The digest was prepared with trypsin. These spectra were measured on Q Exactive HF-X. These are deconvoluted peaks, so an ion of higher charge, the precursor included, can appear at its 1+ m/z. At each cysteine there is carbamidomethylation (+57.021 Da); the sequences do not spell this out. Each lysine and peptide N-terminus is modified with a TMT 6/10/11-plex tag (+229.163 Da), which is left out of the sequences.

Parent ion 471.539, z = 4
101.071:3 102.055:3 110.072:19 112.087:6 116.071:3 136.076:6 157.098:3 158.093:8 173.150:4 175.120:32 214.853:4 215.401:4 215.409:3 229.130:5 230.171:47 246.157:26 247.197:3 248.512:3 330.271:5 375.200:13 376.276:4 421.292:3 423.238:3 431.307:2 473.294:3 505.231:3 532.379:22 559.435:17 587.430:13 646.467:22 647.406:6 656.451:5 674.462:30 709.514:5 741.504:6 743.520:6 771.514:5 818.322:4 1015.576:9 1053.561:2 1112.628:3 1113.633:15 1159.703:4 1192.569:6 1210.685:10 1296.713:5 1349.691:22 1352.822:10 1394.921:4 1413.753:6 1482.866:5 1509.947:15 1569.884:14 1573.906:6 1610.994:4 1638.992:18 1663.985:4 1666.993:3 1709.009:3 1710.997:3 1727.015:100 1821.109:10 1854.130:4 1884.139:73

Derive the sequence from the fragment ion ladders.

Charge 4+ and m/z 471.539 put the neutral mass of the precursor at 1882.127 Da.

y ladder, read from the C-terminal end, beginning with water plus a proton (19.018):
y1 175.120: +156.102 = R
y2 246.157: +71.037 = A
y3 375.200: +129.043 = E
y? 1015.576: +640.376 = unidentified residues
y? 1112.628: +97.052 = P
y? 1296.713: +184.085 = a gap, perhaps P + S
Remainder from the last y ion to MH+: 586.42 = K(+229.16) with the terminal +229.16

b ions in order from the N-terminus, measured from a proton (1.007):
b1 587.430: +586.423 = K(+229.16) with the terminal +229.16
b2 674.462: +87.032 = S
b3 771.514: +97.052 = P

Combined: KSPP{640.376}EAR. These steps give only the mass of each gap.

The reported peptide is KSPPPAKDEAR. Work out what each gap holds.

Gap 640.376 -> PAK[TMT6plex]D (640.375)
The whole peptide comes to 1882.124 Da, against 1882.127 measured.

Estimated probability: 0.99
Interpreted peaks:
ion	m/z
immonium E	102.055
immonium R-NH3	112.087
y1-NH3	158.093
y1	175.120
y2-NH3	229.130
whole tag	230.171
y2	246.157
y3	375.200
a1	559.435
b1	587.430
a2	646.467
b2-H2O	656.451
b2	674.462
a3	743.520
b3	771.514
y7	1015.576
y8	1112.628
y10	1296.713